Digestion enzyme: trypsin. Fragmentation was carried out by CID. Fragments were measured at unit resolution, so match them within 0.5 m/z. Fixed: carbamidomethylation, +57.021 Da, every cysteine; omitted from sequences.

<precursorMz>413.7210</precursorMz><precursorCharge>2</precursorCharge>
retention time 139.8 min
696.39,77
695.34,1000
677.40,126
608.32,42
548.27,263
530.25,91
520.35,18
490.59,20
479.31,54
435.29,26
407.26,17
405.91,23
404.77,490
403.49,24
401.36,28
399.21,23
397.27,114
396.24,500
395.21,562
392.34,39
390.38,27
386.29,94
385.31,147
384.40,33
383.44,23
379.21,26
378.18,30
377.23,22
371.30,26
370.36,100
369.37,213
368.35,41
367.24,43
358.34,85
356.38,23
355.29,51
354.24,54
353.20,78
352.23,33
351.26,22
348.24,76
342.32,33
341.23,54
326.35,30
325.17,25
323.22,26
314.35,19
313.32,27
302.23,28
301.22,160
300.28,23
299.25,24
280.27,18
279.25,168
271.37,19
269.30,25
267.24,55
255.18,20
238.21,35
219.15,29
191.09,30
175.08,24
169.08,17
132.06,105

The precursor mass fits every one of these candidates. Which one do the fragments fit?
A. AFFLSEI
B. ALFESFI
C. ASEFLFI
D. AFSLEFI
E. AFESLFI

Choice E (AFESLFI).

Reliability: 0.95
Assigned peaks: [(132.06, "y1"), (191.09, "a2"), (219.15, "b2"), (279.25, "y2"), (348.24, "b3"), (392.34, "y3"), (404.77, "prec-H2O++"), (435.29, "b4"), (479.31, "y4"), (530.25, "b5-H2O"), (548.27, "b5"), (608.32, "y5"), (677.40, "b6-H2O"), (695.34, "b6"), (696.39, "b6 isotope")]